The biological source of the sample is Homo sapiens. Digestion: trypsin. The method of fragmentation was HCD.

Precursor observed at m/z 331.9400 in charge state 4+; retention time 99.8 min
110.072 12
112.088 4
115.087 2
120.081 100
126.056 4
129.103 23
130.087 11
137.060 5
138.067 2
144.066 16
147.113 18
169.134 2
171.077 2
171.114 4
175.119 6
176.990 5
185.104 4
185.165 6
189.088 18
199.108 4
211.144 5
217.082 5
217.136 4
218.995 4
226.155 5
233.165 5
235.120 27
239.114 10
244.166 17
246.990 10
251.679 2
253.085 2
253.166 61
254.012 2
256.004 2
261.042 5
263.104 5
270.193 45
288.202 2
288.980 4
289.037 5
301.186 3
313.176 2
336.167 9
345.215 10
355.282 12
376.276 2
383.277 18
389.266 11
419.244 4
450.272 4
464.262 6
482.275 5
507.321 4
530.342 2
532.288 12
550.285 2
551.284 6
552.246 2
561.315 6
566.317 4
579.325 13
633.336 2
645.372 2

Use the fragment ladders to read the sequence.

With a charge of 4+, the precursor at m/z 331.9400 amounts to 1323.731 Da as a neutral molecule.

For the y series, read from the C-terminus and start from water plus a proton (19.018):
y1 147.113: +128.095 = K
y2 244.166: +97.053 = P
y3 345.215: +101.049 = T
y4 482.275: +137.060 = H
y5 579.325: +97.050 = P
MH+ minus the last y ion: 745.41 = an unassigned stretch

Starting from a proton (1.007), the b series reads from the N-terminus:
b2 270.193: +269.186 = a gap consistent with L/I + R
b3 383.277: +113.084 = L/I
b4 530.342: +147.065 = F
b5 645.372: +115.030 = D

Joining the ladders at b 645.372 and y 579.325: 101.05 = T

Sequence with mass gaps: {269.186}LFDTPHTPK. L stands for leucine or isoleucine, which have the same mass.

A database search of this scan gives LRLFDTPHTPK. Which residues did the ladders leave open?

269.186 Da is LR, whose residues add up to 269.185.
Total: 1323.730 Da calculated, 1323.731 Da from the precursor.

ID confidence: 99%
Peak identities: 110.072 -> immonium H | 112.088 -> immonium R-NH3 | 120.081 -> immonium F | 129.103 -> y1-H2O | 130.087 -> y1-NH3 | 147.113 -> y1 | 171.114 -> internal TP-CO | 189.088 -> internal DT-CO | 199.108 -> internal TP | 217.082 -> internal DT | 226.155 -> y2-H2O | 235.120 -> internal PH | 239.114 -> internal HT | 244.166 -> y2 | 253.166 -> b2-NH3 | 263.104 -> internal FD | 270.193 -> b2 | 336.167 -> internal TPH | 345.215 -> y3 | 355.282 -> a3 | 383.277 -> b3 | 464.262 -> y4-H2O | 482.275 -> y4 | 530.342 -> b4 | 532.288 -> b9-H2O 2+ | 561.315 -> y5-H2O | 579.325 -> y5 | 645.372 -> b5